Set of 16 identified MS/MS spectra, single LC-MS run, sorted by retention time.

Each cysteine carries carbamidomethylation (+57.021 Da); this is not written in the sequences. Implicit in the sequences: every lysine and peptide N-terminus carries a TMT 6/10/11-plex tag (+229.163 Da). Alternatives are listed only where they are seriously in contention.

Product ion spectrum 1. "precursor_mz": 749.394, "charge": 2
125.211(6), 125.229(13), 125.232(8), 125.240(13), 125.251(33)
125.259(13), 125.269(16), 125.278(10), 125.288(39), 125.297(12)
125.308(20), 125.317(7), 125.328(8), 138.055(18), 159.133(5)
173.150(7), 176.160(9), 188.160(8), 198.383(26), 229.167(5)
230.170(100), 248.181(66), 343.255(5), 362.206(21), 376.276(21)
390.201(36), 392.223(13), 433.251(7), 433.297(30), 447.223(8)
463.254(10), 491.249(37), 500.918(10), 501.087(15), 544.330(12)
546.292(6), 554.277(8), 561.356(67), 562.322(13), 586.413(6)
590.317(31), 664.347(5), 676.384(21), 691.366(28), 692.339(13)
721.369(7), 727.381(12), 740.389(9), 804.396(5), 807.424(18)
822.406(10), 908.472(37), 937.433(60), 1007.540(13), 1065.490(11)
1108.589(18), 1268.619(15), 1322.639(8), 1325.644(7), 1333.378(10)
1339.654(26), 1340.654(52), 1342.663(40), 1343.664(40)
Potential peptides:
  CTVTMDQGK	0.99
Order not shown by the fragments: none
Fragment ions: [(230.17, "intact tag"), (362.21, "a(1)+"), (376.28, "y(1)+"), (390.20, "b(1)+"), (433.30, "y(2)+"), (463.25, "a(2)+"), (491.25, "b(2)+"), (544.33, "y(3)-NH3+"), (561.36, "y(3)+"), (562.32, "a(3)+"), (590.32, "b(3)+"), (676.38, "y(4)+"), (691.37, "b(4)+"), (740.39, "p-H2O++"), (804.40, "b(5)-H2O+"), (807.42, "y(5)+"), (822.41, "b(5)+"), (908.47, "y(6)+"), (937.43, "b(6)+"), (1007.54, "y(7)+"), (1065.49, "b(7)+"), (1108.59, "y(8)+")]

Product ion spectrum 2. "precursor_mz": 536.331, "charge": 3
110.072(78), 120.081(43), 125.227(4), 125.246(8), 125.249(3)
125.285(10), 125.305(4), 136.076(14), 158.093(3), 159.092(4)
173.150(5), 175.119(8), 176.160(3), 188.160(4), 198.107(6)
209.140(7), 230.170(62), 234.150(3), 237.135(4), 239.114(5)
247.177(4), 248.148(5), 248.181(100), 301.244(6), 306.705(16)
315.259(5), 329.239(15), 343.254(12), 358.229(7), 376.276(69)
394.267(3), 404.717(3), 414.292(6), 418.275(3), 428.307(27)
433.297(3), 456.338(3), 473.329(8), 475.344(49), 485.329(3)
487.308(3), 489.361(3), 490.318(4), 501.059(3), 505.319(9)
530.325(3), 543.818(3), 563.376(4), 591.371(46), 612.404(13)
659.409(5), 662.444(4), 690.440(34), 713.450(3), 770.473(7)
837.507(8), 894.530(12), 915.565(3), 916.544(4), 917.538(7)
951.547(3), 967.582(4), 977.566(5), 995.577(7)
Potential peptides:
  VVYVFGTHVK	0.99
Order not shown by the fragments: none
Fragment ions: [(110.07, "Imm-H"), (120.08, "Imm-F"), (136.08, "Imm-Y"), (209.14, "HV-CO internal"), (230.17, "intact tag"), (237.14, "HV internal"), (239.11, "TH internal"), (301.24, "a(1)+"), (306.71, "y(3)++"), (329.24, "b(1)+"), (376.28, "y(1)+"), (428.31, "b(2)+"), (475.34, "y(2)+"), (530.33, "p-H2O+++"), (563.38, "a(3)+"), (591.37, "b(3)+"), (612.40, "y(3)+"), (662.44, "a(4)+"), (690.44, "b(4)+"), (713.45, "y(4)+"), (770.47, "y(5)+"), (837.51, "b(5)+"), (894.53, "b(6)+"), (917.54, "y(6)+"), (967.58, "a(7)+"), (977.57, "b(7)-H2O+"), (995.58, "b(7)+")]

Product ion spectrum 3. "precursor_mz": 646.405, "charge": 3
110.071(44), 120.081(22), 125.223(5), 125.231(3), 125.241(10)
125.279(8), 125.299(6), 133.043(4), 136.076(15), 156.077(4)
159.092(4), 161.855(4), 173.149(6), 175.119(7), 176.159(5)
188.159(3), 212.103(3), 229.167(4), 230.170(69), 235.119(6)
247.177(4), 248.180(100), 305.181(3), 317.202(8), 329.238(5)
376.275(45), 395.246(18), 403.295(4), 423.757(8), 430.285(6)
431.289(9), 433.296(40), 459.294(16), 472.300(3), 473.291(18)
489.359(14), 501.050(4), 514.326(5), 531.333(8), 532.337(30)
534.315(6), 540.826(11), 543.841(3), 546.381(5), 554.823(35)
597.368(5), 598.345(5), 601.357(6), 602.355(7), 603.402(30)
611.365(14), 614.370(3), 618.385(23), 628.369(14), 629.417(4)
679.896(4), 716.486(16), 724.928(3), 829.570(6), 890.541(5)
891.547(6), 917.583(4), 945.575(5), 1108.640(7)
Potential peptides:
  KSDGVYIINLK	0.99
Order not shown by the fragments: K1-D3
Fragment ions: [(136.08, "Imm-Y"), (230.17, "intact tag"), (376.28, "y(1)+"), (395.25, "b(3)++"), (423.76, "b(4)++"), (473.29, "b(5)++"), (489.36, "y(2)+"), (554.82, "b(6)++"), (602.36, "b(7)-H2O++"), (603.40, "y(3)+"), (611.37, "b(7)++"), (716.49, "y(4)+"), (724.93, "b(9)++"), (829.57, "y(5)+"), (917.58, "a(5)+"), (945.58, "b(5)+"), (1108.64, "b(6)+")]

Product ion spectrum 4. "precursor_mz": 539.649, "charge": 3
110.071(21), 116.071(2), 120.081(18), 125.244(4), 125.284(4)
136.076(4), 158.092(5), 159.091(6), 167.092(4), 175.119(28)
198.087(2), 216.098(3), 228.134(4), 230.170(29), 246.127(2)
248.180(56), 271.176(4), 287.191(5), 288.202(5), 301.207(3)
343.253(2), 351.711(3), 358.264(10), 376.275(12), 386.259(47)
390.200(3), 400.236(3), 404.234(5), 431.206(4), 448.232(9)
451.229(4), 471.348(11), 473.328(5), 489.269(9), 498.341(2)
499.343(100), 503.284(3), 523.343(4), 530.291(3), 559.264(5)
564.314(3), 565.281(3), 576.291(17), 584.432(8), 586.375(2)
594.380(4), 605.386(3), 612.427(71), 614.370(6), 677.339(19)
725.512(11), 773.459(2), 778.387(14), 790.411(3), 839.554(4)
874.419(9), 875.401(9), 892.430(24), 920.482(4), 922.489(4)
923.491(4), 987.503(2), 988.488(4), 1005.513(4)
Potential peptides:
  GVIIINTTQCLR	0.99
Order not shown by the fragments: none
Fragment ions: [(158.09, "y(1)-NH3+"), (175.12, "y(1)+"), (198.09, "NT-H2O internal"), (216.10, "NT internal"), (228.13, "IN internal"), (230.17, "intact tag"), (271.18, "y(2)-NH3+"), (287.19, "b(1)+"), (288.20, "y(2)+"), (358.26, "a(2)+"), (386.26, "b(2)+"), (431.21, "y(3)-NH3+"), (448.23, "y(3)+"), (471.35, "a(3)+"), (499.34, "b(3)+"), (559.26, "y(4)-NH3+"), (576.29, "y(4)+"), (584.43, "a(4)+"), (612.43, "b(4)+"), (677.34, "y(5)+"), (725.51, "b(5)+"), (778.39, "y(6)+"), (839.55, "b(6)+"), (874.42, "y(7)-H2O+"), (875.40, "y(7)-NH3+"), (892.43, "y(7)+"), (987.50, "y(8)-H2O+"), (988.49, "y(8)-NH3+"), (1005.51, "y(8)+")]

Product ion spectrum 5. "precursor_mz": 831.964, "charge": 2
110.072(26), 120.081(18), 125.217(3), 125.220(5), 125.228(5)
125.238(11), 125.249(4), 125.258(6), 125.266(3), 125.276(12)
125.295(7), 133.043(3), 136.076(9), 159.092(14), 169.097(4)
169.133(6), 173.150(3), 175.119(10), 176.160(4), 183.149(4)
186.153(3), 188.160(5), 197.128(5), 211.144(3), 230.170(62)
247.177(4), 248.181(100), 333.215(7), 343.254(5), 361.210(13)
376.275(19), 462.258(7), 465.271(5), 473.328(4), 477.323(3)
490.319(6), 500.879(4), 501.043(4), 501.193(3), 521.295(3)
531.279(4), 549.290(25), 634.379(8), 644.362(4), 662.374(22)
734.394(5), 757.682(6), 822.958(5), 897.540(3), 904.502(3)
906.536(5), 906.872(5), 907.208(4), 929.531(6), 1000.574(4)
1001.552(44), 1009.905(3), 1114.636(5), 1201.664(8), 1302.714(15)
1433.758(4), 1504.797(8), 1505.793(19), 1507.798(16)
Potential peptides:
  MTSLPAVAAGGFVGR	0.99
Order not shown by the fragments: A6-V7, A9-G14
Fragment ions: [(120.08, "Imm-F"), (175.12, "y(1)+"), (230.17, "intact tag"), (333.22, "a(1)+"), (361.21, "b(1)+"), (462.26, "b(2)+"), (521.30, "a(3)+"), (531.28, "b(3)-H2O+"), (549.29, "b(3)+"), (634.38, "a(4)+"), (644.36, "b(4)-H2O+"), (662.37, "b(4)+"), (734.39, "y(8)+"), (822.96, "p-H2O++"), (904.50, "y(10)+"), (929.53, "b(7)+"), (1000.57, "b(8)+"), (1001.55, "y(11)+"), (1114.64, "y(12)+"), (1201.66, "y(13)+"), (1302.71, "y(14)+")]

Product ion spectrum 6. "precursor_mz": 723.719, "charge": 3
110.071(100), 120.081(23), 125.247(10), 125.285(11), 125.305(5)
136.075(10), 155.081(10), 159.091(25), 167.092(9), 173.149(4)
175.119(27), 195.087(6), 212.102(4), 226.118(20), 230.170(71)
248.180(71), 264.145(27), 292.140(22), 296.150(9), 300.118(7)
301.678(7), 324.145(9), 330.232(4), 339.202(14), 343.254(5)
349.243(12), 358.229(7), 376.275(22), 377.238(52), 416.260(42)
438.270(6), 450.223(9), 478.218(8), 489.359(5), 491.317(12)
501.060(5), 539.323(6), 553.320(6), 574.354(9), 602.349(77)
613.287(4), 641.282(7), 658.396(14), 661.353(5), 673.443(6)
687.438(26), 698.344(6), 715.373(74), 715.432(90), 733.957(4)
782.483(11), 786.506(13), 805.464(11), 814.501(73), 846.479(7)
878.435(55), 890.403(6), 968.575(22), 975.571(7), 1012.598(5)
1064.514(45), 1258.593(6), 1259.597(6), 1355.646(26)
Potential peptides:
  FPQLVPGHWYPSDLQR	0.99
Order not shown by the fragments: P2-Q3, P11-D13, L14-Q15
Fragment ions: [(110.07, "Imm-H"), (120.08, "Imm-F"), (136.08, "Imm-Y"), (155.08, "PG internal"), (159.09, "Imm-W"), (167.09, "GH-CO internal"), (175.12, "y(1)+"), (195.09, "GH internal"), (226.12, "PQ internal"), (230.17, "intact tag"), (292.14, "PGH internal"), (296.15, "HW-CO internal"), (300.12, "PSD internal"), (324.15, "HW internal"), (339.20, "PQL internal"), (349.24, "a(1)+"), (377.24, "b(1)+"), (416.26, "y(3)+"), (438.27, "PQLV internal"), (478.22, "PGHW internal"), (553.32, "b(8)++"), (574.35, "a(3)+"), (602.35, "b(3)+"), (641.28, "PGHWY internal"), (687.44, "a(4)+"), (698.34, "y(6)-NH3+"), (715.37, "y(6)+"), (715.43, "b(4)+"), (786.51, "a(5)+"), (814.50, "b(5)+"), (878.44, "y(7)+"), (968.58, "b(7)+"), (1064.51, "y(8)+"), (1258.59, "y(10)+"), (1259.60, "y(10)+ iso1"), (1355.65, "y(11)+")]

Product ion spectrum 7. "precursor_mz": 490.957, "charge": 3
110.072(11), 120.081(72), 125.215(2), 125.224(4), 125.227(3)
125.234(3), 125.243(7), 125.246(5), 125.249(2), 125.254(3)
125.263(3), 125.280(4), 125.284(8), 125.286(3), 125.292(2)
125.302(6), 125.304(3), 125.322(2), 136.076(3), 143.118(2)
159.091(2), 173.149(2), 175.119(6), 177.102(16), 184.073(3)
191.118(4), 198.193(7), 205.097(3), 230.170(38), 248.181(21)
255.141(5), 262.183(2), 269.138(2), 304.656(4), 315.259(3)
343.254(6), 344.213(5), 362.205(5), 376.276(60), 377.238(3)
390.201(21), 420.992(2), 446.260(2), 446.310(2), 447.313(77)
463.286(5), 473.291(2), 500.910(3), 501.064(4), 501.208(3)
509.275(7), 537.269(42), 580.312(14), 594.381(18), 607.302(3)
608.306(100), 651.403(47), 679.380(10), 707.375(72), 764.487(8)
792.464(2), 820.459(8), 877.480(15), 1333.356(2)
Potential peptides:
  CFAVLGFAK	0.99
Order not shown by the fragments: none
Fragment ions: [(120.08, "Imm-F"), (177.10, "GF-CO internal"), (205.10, "GF internal"), (230.17, "intact tag"), (362.21, "a(1)+"), (376.28, "y(1)+"), (390.20, "b(1)+"), (447.31, "y(2)+"), (509.28, "a(2)+"), (537.27, "b(2)+"), (580.31, "a(3)+"), (594.38, "y(3)+"), (608.31, "b(3)+"), (651.40, "y(4)+"), (679.38, "a(4)+"), (707.38, "b(4)+"), (764.49, "y(5)+"), (792.46, "a(5)+"), (820.46, "b(5)+"), (877.48, "b(6)+")]

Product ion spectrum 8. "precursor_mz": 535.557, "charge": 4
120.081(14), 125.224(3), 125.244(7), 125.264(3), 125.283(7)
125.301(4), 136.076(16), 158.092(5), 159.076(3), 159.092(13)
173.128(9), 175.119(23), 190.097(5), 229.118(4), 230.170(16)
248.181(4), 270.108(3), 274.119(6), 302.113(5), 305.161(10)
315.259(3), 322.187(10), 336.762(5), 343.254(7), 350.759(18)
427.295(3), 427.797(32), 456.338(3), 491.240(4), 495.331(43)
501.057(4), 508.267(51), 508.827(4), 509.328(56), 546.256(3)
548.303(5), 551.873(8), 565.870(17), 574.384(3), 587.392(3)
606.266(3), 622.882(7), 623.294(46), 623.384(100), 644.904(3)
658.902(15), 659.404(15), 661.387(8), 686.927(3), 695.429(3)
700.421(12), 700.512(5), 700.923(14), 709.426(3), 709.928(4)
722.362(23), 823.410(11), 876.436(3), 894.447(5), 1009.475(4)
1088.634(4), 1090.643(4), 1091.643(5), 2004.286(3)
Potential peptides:
  LKPGYLDATVDWFR	0.99
Order not shown by the fragments: P3-G4
Fragment ions: [(120.08, "Imm-F"), (136.08, "Imm-Y"), (158.09, "y(1)-NH3+"), (159.09, "Imm-W"), (175.12, "y(1)+"), (229.12, "LD internal"), (230.17, "intact tag"), (274.12, "DW-CO internal"), (302.11, "DW internal"), (305.16, "y(2)-NH3+"), (315.26, "a(1)+"), (322.19, "y(2)+"), (343.25, "b(1)+"), (350.76, "b(2)++"), (427.80, "b(4)++"), (491.24, "y(3)-NH3+"), (508.27, "y(3)+"), (509.33, "b(5)++"), (546.26, "PGYLD internal"), (565.87, "b(6)++"), (606.27, "y(4)-NH3+"), (623.29, "y(4)+"), (623.38, "b(7)++"), (658.90, "b(8)++"), (659.40, "b(8)++ iso1"), (700.42, "b(9)-H2O++"), (700.51, "b(2)+"), (700.92, "b(9)-H2O++ iso1"), (709.43, "b(9)++"), (709.93, "b(9)++ iso1"), (722.36, "y(5)+"), (823.41, "y(6)+"), (876.44, "y(7)-H2O+"), (894.45, "y(7)+"), (1009.48, "y(8)+")]

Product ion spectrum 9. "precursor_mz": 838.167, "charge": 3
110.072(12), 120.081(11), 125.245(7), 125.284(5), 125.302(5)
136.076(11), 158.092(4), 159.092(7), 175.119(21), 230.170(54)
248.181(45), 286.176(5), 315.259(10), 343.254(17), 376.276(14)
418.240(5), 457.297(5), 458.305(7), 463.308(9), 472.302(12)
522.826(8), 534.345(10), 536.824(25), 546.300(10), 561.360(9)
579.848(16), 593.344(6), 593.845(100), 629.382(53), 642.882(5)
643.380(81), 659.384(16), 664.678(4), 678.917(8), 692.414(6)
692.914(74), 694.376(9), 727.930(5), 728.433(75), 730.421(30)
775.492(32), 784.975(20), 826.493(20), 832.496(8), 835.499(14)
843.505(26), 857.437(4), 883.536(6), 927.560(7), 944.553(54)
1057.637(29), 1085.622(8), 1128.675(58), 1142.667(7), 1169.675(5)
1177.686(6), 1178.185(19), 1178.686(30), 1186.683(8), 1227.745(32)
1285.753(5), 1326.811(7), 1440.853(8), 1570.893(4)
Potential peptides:
  INKEENVVAITLALQTAAR	0.99
Order not shown by the fragments: K3-E4, T16-A18
Fragment ions: [(158.09, "y(1)-NH3+"), (175.12, "y(1)+"), (230.17, "intact tag"), (286.18, "AIT internal"), (315.26, "a(1)+"), (343.25, "b(1)+"), (418.24, "y(4)+"), (457.30, "b(2)+"), (472.30, "b(4)++"), (536.82, "b(5)++"), (546.30, "y(5)+"), (593.85, "b(6)++"), (643.38, "b(7)++"), (659.38, "y(6)+"), (692.91, "b(8)++"), (728.43, "b(9)++"), (730.42, "y(7)+"), (784.98, "b(10)++"), (832.50, "p-NH3+++"), (835.50, "b(11)++"), (843.51, "y(8)+"), (927.56, "b(13)++"), (944.55, "y(9)+"), (1057.64, "y(10)+"), (1085.62, "y(18)++"), (1128.68, "y(11)+"), (1186.68, "b(6)+"), (1227.75, "y(12)+"), (1285.75, "b(7)+"), (1326.81, "y(13)+"), (1440.85, "y(14)+")]

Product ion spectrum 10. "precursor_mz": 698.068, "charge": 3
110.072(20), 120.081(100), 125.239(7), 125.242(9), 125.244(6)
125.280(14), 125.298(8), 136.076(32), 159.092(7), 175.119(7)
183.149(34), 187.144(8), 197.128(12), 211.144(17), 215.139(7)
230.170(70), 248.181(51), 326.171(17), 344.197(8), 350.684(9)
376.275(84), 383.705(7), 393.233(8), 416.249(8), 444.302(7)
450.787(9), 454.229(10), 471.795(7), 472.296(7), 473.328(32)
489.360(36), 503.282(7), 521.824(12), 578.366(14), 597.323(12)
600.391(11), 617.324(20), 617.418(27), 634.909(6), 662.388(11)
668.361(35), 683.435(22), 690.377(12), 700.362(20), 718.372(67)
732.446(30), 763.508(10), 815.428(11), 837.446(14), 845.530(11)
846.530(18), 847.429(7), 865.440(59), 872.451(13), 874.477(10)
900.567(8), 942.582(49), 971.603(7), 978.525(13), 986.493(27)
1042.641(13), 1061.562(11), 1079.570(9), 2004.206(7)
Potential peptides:
  WSNTFITAPLDQIK	0.99
Order not shown by the fragments: none
Fragment ions: [(120.08, "Imm-F"), (159.09, "Imm-W"), (183.15, "PL-CO internal"), (187.14, "IT-CO internal"), (197.13, "IT-H2O internal"), (211.14, "PL internal"), (215.14, "IT internal"), (230.17, "intact tag"), (326.17, "PLD internal"), (376.28, "y(1)+"), (416.25, "b(1)+"), (454.23, "PLDQ internal"), (471.80, "y(6)++"), (472.30, "y(6)++ iso1"), (489.36, "y(2)+"), (503.28, "b(2)+"), (600.39, "y(3)-NH3+"), (617.32, "b(3)+"), (617.42, "y(3)+"), (690.38, "a(4)+"), (700.36, "b(4)-H2O+"), (718.37, "b(4)+"), (732.45, "y(4)+"), (837.45, "a(5)+"), (845.53, "y(5)+"), (847.43, "b(5)-H2O+"), (865.44, "b(5)+"), (942.58, "y(6)+"), (978.53, "b(6)+"), (1061.56, "b(7)-H2O+"), (1079.57, "b(7)+")]

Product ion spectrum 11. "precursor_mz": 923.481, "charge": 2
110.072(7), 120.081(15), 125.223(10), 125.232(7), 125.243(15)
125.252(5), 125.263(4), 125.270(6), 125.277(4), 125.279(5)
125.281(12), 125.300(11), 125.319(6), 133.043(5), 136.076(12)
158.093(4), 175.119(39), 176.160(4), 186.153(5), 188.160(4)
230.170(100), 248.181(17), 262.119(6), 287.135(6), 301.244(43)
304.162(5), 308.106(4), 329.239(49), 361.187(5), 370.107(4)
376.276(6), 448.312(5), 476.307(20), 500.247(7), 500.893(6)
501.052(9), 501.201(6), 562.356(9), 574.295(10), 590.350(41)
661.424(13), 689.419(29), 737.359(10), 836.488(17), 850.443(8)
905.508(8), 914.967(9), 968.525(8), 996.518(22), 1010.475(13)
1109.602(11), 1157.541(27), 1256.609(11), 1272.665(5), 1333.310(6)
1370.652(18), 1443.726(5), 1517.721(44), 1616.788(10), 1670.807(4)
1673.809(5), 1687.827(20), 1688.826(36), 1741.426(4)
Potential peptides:
  VFNVFCLYGNVER	0.99
Order not shown by the fragments: G9-N10
Fragment ions: [(120.08, "Imm-F"), (133.04, "Imm-C(cam)"), (136.08, "Imm-Y"), (158.09, "y(1)-NH3+"), (175.12, "y(1)+"), (230.17, "intact tag"), (262.12, "FN internal"), (287.14, "y(2)-NH3+"), (301.24, "a(1)+"), (304.16, "y(2)+"), (308.11, "FC internal"), (329.24, "b(1)+"), (361.19, "FNV internal"), (448.31, "a(2)+"), (476.31, "b(2)+"), (500.25, "y(4)-NH3+"), (562.36, "a(3)+"), (574.30, "y(5)+"), (590.35, "b(3)+"), (661.42, "a(4)+"), (689.42, "b(4)+"), (737.36, "y(6)+"), (836.49, "b(5)+"), (850.44, "y(7)+"), (914.97, "p-NH3++"), (968.53, "a(6)+"), (996.52, "b(6)+"), (1010.48, "y(8)+"), (1109.60, "b(7)+"), (1157.54, "y(9)+"), (1256.61, "y(10)+"), (1272.67, "b(8)+"), (1370.65, "y(11)+"), (1443.73, "b(10)+"), (1517.72, "y(12)+")]

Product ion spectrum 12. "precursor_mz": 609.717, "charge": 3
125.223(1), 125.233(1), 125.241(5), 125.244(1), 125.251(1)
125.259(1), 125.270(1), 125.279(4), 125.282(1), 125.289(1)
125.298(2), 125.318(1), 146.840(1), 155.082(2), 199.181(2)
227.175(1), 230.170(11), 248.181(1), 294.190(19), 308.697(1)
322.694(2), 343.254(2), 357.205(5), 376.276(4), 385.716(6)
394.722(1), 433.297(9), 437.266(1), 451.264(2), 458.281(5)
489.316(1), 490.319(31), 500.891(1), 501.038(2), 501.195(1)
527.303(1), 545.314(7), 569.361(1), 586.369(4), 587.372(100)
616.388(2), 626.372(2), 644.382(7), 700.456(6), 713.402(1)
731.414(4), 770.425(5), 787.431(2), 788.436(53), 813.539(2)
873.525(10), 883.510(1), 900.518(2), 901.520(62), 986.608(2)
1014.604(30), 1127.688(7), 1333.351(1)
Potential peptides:
  IDSVSGLLLLPGGK	0.99
Order not shown by the fragments: none
Fragment ions: [(155.08, "PG internal"), (199.18, "LL-CO internal"), (227.18, "LL internal"), (230.17, "intact tag"), (294.19, "y(4)++"), (343.25, "b(1)+"), (376.28, "y(1)+"), (433.30, "y(2)+"), (458.28, "b(2)+"), (490.32, "y(3)+"), (527.30, "b(3)-H2O+"), (545.31, "b(3)+"), (569.36, "y(4)-H2O+"), (587.37, "y(4)+"), (616.39, "a(4)+"), (626.37, "b(4)-H2O+"), (644.38, "b(4)+"), (700.46, "y(5)+"), (713.40, "b(5)-H2O+"), (731.41, "b(5)+"), (770.43, "b(6)-H2O+"), (788.44, "b(6)+"), (813.54, "y(6)+"), (873.53, "a(7)+"), (883.51, "b(7)-H2O+"), (901.52, "b(7)+"), (986.61, "a(8)+"), (1014.60, "b(8)+"), (1127.69, "b(9)+")]

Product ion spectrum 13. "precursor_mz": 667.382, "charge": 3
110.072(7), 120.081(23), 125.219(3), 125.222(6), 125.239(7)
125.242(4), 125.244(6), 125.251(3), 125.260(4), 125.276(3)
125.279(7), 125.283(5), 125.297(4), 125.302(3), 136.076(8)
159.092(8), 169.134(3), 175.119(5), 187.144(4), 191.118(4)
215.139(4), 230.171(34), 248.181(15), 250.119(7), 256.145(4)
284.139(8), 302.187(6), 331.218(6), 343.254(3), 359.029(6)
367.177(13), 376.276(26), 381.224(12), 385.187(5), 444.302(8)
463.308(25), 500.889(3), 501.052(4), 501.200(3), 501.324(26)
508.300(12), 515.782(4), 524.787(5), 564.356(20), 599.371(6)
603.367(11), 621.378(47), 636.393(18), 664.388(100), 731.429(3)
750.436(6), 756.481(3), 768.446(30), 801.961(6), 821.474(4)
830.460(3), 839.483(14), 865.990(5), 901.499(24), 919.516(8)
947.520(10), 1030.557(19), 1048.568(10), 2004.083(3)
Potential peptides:
  TIGYPWTLAFGTSK	0.99
Order not shown by the fragments: P5-W6
Fragment ions: [(120.08, "Imm-F"), (136.08, "Imm-Y"), (159.09, "Imm-W"), (187.14, "TL-CO internal"), (215.14, "TL internal"), (230.17, "intact tag"), (256.15, "PW-CO internal"), (284.14, "PW internal"), (302.19, "y(4)-H2O++"), (331.22, "b(1)+"), (367.18, "PWT-H2O internal"), (376.28, "y(1)+"), (385.19, "PWT internal"), (444.30, "b(2)+"), (463.31, "y(2)+"), (501.32, "b(3)+"), (564.36, "y(3)+"), (603.37, "y(4)-H2O+"), (621.38, "y(4)+"), (636.39, "a(4)+"), (664.39, "b(4)+"), (750.44, "y(5)-H2O+"), (768.45, "y(5)+"), (821.47, "y(6)-H2O+"), (839.48, "y(6)+"), (947.52, "b(6)+"), (1030.56, "b(7)-H2O+"), (1048.57, "b(7)+")]

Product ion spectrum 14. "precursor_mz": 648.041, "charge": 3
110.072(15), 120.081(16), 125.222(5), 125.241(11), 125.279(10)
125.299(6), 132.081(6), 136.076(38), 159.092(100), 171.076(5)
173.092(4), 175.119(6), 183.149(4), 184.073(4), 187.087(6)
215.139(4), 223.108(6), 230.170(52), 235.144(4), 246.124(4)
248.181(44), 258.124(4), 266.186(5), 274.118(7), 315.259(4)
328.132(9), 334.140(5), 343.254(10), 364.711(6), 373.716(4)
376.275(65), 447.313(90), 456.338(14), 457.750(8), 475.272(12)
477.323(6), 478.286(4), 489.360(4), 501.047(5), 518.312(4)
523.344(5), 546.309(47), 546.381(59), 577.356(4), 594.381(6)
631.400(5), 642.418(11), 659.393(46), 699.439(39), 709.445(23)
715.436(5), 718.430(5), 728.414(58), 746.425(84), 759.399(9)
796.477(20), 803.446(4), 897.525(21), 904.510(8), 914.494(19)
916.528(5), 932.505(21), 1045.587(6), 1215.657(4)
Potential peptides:
  SSAALSWLTSYVAK	0.99
Order not shown by the fragments: S1-A3
Fragment ions: [(136.08, "Imm-Y"), (159.09, "Imm-W"), (215.14, "LT internal"), (230.17, "intact tag"), (246.12, "SW-CO internal"), (274.12, "SW internal"), (376.28, "y(1)+"), (447.31, "y(2)+"), (475.27, "b(3)+"), (518.31, "a(4)+"), (546.31, "b(4)+"), (546.38, "y(3)+"), (631.40, "a(5)+"), (659.39, "b(5)+"), (709.45, "y(4)+"), (718.43, "a(6)+"), (728.41, "b(6)-H2O+"), (746.43, "b(6)+"), (796.48, "y(5)+"), (897.53, "y(6)+"), (904.51, "a(7)+"), (914.49, "b(7)-H2O+"), (932.51, "b(7)+"), (1045.59, "b(8)+"), (1215.66, "b(10)-H2O+")]

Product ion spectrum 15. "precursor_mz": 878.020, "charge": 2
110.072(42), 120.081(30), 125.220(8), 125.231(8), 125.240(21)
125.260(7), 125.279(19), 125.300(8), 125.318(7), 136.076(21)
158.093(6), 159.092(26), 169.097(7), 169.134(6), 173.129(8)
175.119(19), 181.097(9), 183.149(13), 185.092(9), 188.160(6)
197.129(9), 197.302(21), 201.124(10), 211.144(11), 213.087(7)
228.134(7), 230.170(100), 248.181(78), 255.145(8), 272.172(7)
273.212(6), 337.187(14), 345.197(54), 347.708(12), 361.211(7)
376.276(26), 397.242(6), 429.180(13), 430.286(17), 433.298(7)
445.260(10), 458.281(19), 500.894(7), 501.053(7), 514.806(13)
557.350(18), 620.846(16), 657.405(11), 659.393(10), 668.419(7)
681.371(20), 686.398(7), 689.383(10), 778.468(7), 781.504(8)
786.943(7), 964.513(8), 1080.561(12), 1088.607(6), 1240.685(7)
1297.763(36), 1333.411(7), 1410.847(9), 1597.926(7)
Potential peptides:
  DIPLLFLQNTVPR	0.99
Order not shown by the fragments: P3-L4, F6-V11
Fragment ions: [(120.08, "Imm-F"), (158.09, "y(1)-NH3+"), (175.12, "y(1)+"), (230.17, "intact tag"), (255.15, "y(2)-NH3+"), (272.17, "y(2)+"), (345.20, "b(1)+"), (430.29, "a(2)+"), (458.28, "b(2)+"), (668.42, "b(4)+"), (781.50, "b(5)+"), (1297.76, "y(11)+"), (1410.85, "y(12)+")]

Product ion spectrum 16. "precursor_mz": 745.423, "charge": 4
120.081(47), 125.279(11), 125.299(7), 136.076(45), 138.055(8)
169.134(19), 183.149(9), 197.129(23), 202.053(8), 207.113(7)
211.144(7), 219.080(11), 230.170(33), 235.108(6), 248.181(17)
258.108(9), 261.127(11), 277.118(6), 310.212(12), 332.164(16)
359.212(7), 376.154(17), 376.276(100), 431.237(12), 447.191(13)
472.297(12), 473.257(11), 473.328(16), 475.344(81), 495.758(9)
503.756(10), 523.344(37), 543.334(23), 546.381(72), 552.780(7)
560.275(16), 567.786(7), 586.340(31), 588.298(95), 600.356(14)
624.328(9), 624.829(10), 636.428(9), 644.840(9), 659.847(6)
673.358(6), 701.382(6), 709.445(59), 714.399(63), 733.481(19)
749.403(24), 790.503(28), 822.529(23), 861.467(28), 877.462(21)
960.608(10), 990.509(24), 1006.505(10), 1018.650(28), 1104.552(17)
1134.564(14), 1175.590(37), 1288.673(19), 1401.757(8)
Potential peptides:
  ELAGNFENAILAM[+15.9949]LDLPVIYAVK	0.99
Order not shown by the fragments: A12-L16, P17-V18
Fragment ions: [(120.08, "Imm-F"), (136.08, "Imm-Y"), (169.13, "PV-CO internal"), (183.15, "LP-CO internal"), (197.13, "PV internal"), (207.11, "YA-CO internal"), (211.14, "LP internal"), (219.08, "AM[+15.9949] internal"), (230.17, "intact tag"), (235.11, "YA internal"), (261.13, "M[+15.9949]L internal"), (277.12, "FE internal"), (310.21, "LPV internal"), (332.16, "LAM[+15.9949] internal"), (359.21, "b(1)+"), (376.15, "M[+15.9949]LD internal"), (376.28, "y(1)+"), (447.19, "AM[+15.9949]LD internal"), (472.30, "b(2)+"), (475.34, "y(2)+"), (543.33, "b(3)+"), (546.38, "y(3)+"), (600.36, "b(4)+"), (709.45, "y(4)+"), (714.40, "b(5)+"), (822.53, "y(5)+"), (861.47, "b(6)+"), (990.51, "b(7)+"), (1018.65, "y(7)+"), (1104.55, "b(8)+"), (1175.59, "b(9)+"), (1288.67, "b(10)+"), (1401.76, "b(11)+")]

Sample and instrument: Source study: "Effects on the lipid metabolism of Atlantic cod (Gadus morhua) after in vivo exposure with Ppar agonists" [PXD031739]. The sample derives from Gadus morhua. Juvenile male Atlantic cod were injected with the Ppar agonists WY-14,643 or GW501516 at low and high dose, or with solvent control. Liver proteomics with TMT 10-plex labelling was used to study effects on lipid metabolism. Proteolysis: trypsin. Spectra were acquired by HCD fragmentation; the instrument was Q Exactive.